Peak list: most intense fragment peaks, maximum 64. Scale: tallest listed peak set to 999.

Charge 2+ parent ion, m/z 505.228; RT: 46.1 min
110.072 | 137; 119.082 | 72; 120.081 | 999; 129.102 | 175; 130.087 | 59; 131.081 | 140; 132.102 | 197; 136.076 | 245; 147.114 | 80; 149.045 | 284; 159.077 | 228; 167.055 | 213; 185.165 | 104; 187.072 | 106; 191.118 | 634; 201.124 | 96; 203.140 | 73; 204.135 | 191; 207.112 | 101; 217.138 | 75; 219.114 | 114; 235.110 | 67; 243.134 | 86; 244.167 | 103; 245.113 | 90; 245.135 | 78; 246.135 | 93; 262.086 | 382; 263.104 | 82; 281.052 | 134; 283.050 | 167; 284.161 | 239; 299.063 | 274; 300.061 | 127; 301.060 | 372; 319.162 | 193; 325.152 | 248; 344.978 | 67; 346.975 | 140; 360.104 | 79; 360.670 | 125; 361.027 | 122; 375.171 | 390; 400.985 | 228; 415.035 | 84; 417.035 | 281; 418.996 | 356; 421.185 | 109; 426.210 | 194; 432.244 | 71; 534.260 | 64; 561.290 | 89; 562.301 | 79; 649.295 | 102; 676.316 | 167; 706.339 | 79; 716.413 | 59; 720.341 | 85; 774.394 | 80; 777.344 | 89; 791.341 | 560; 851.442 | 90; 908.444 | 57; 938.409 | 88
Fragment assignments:
147.114,y1 +K
204.135,y2 +G
319.162,y3 +D
432.244,y4 +L
561.290,y5 +E
676.316,y6 +D
791.341,y7 +D
938.409,y8 +F
219.114,b2 +AF
129.102,y1-H2O
130.087,y1-NH3
191.118,a2
360.104,internal-DDE
120.081,imm(F)
Possible peptides:
  AFDDELDGK	0.99
Modifications: none | Theoretical neutral mass: 1008.4400 Da | Share of listed intensity explained: 32% | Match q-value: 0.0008 | Observed mass: 1008.441 Da | Stretches of unproven order: none

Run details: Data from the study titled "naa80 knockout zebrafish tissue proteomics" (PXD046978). This sample is of Danio rerio origin. Sample details: material: gut; genotype: wild type. Digestion was done with trypsin. Instrument and fragmentation method: Orbitrap Exploris 480, HCD.